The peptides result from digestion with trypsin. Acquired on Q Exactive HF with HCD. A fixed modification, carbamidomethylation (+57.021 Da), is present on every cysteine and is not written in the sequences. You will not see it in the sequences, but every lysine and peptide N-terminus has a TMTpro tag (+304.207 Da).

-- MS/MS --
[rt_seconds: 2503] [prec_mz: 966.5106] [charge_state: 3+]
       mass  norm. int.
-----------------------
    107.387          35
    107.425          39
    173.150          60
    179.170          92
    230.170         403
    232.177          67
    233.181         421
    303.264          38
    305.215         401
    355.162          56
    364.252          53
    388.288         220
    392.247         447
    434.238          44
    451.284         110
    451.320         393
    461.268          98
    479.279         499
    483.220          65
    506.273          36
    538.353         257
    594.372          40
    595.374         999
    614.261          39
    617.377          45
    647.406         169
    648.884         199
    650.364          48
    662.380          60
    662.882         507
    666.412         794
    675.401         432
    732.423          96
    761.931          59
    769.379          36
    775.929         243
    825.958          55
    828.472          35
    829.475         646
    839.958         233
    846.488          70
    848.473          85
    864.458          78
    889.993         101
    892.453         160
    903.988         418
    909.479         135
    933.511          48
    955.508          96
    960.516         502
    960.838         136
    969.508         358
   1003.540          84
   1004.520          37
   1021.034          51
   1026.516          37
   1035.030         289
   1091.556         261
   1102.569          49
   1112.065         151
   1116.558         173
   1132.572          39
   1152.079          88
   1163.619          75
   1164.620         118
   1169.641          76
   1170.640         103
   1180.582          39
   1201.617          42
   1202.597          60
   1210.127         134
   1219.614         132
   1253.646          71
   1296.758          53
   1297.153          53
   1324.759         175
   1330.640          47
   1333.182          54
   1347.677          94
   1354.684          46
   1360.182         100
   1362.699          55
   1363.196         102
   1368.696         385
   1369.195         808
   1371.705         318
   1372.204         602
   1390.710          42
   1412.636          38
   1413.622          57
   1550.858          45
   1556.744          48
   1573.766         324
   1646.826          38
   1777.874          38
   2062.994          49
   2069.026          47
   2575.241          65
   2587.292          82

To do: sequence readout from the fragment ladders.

A neutral mass of 2896.510 Da follows from the precursor at m/z 966.5106 with charge 3+.

The y ions, taken from the C-terminus, build up from water plus a proton (19.018):
y1 451.320: +432.302 = K(+304.21)
y2 538.353: +87.033 = S
y3 595.374: +57.021 = G
y4 666.412: +71.038 = A
y5 829.475: +163.063 = Y
y6 960.516: +131.041 = M
y7 1091.556: +131.040 = M
y8 1219.614: +128.058 = Q
y9 1347.677: +128.063 = Q
y11 1573.766: +226.089 = maybe E + P; order not shown
Subtract the last y ion from the whole peptide (MH+): 1323.75 = a gap, left open

Starting from a proton (1.007), the b series reads from the N-terminus:
b1 392.247: +391.240 = S with the terminal +304.21
b2 479.279: +87.032 = S
b4 675.401: +196.122 = maybe P + V; order not shown
b5 732.423: +57.022 = G
b6 892.453: +160.030 = C(+57.02)
b7 1324.759: +432.306 = K(+304.21)
b9 1550.858: +226.099 = maybe E + P; order not shown

From these steps alone: SS[196.122]GCK[226.099]QQMMYAGSK.

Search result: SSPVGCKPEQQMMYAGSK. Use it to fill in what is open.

The gap of 196.122 is PV, calculated 196.121.
The gap of 226.099 is PE, calculated 226.095.
Its calculated mass is 2896.507 Da, and the precursor gives 2896.510.

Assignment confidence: very strong
Peak identities:
- 451.320: y1
- 538.353: y2
- 595.374: y3
- 666.412: y4
- 829.475: y5
- 960.516: y6
- 1091.556: y7
- 1219.614: y8
- 1347.677: y9
- 1573.766: y11
- 1003.540: y12^2+
- 1112.065: y14^2+
- 1210.127: y16^2+
- 1253.646: y17^2+
- 392.247: b1
- 479.279: b2
- 675.401: b4
- 732.423: b5
- 892.453: b6
- 1324.759: b7
- 662.882: b7^2+
- 1550.858: b9
- 775.929: b9^2+
- 839.958: b10^2+
- 903.988: b11^2+
- 969.508: b12^2+
- 1035.030: b13^2+
- 1116.558: b14^2+
- 1152.079: b15^2+
- 1180.582: b16^2+
- 1202.597: y8-NH3
- 1330.640: y9-NH3
- 1556.744: y11-NH3
- 461.268: b2-H2O
- 1026.516: b13-NH3^2+
- 364.252: a1
- 451.284: a2
- 647.406: a4
- 864.458: a6
- 1296.758: a7
- 960.838: prec-NH3^3+
- 355.162: internal-PEQ
- 483.220: internal-PEQQ
- 614.261: internal-PEQQM
- 650.364: internal-GCK
- 846.488: internal-PVGCK
- 305.215: intact tag